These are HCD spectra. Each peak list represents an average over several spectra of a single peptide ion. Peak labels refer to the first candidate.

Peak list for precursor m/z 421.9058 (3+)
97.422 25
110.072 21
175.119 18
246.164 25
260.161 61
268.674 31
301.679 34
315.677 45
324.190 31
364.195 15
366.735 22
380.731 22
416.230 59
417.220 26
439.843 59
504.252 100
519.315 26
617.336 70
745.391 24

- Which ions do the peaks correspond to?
  175.119 y1 +R
417.220 y4 +GGQ
504.252 y5 +S
617.336 y6 +L
745.391 y7 +Q
519.315 b4
260.161 b4(2+)
324.190 b5(2+) +Q
380.731 b6(2+) +L
364.195 y7-H2O(2+)
315.677 b5-NH3(2+)
416.230 precursor-NH3(3+)
110.072 immonium H

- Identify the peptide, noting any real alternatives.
  RKPHQLSGGQR (0.99)

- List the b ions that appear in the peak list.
  b4, b5 and b6.

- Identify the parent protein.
  Putrescine transport ATP-binding protein PotG (potG, P31134), residues 145 to 155.